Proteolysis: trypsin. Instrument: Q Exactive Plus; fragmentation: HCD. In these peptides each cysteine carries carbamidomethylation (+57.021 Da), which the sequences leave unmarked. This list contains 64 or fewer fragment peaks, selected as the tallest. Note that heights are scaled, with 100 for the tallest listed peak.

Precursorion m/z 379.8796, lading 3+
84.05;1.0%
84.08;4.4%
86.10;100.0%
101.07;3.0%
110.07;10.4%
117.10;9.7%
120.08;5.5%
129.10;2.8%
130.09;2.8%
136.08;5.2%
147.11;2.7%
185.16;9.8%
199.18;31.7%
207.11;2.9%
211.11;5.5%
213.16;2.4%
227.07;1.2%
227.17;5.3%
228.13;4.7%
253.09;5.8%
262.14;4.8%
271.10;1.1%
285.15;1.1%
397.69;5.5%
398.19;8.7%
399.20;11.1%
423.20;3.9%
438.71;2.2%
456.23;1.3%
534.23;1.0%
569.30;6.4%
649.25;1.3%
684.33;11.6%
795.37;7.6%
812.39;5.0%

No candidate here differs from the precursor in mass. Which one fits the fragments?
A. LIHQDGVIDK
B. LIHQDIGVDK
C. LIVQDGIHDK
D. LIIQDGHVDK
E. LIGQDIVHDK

LIVQDGIHDK, candidate C. Count of matched b and y ions: 4 for A, 4 for B, 9 for C, 4 for D and 5 for E.

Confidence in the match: secure
Fragment assignments:
- y1, 147.11
- y2, 262.14
- y3, 399.20
- y5, 569.30
- y5^2+, 285.15
- y6, 684.33
- y7, 812.39
- y8^2+, 456.23
- b2, 227.17
- y1-H2O, 129.10
- y1-NH3, 130.09
- y7-NH3, 795.37
- y7-H2O^2+, 397.69
- y7-NH3^2+, 398.19
- a2, 199.18
- internal IV-CO, 185.16
- internal IV, 213.16
- internal VQ, 228.13
- internal HD, 253.09
- internal DGIH, 423.20
- Imm-Q-NH3, 84.05
- Imm-K-NH3, 84.08
- Imm-L/I, 86.10
- Imm-Q, 101.07
- Imm-H, 110.07